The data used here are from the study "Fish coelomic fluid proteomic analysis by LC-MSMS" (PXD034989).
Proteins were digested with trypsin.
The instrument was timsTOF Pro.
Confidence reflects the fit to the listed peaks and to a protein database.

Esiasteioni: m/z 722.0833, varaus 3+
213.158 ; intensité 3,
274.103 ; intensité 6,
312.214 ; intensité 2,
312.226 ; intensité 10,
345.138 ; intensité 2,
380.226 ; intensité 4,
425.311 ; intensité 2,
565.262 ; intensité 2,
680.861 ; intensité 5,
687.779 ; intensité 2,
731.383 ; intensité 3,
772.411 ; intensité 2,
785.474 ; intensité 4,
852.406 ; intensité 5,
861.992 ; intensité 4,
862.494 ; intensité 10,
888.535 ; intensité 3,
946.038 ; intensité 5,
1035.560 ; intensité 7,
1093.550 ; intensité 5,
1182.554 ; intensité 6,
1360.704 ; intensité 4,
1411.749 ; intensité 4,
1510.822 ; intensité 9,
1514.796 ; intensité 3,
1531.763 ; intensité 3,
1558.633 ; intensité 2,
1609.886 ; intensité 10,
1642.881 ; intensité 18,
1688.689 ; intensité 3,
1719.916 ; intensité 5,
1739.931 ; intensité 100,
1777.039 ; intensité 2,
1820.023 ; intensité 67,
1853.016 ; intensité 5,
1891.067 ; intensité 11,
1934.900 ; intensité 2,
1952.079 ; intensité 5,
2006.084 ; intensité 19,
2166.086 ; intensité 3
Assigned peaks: 565.262 -> y5; 852.406 -> y8; 1093.550 -> y10; 1360.704 -> y13; 680.861 -> y13++; 1642.881 -> y16; 1739.931 -> y17; 1853.016 -> y18; 1952.079 -> y19; 213.158 -> b2; 312.226 -> b3; 425.311 -> b4; 380.226 -> internal PPGK
Match: VLVLPPGKPAVQLSSLTMEGK
Match probability: 90%
Monoisotopic mass: 2163.2337 Da; Matched intensity: 46%; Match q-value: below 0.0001; Neutral mass: 2163.228 Da; Order not shown by the fragments: V1-L2, P6-K8, P9-V11, Q12-L13, S14-L16, T17-K21
Looks chimeric with: SADAPLVVRPDSGNPLDTVLK [z=3] - 274.103 -> b3; 345.138 -> b4; 785.474 -> y7; 1411.749 -> y13; 1510.822 -> y14; 1609.886 -> y15; 1820.023 -> y17; 1891.067 -> y18; 2006.084 -> y19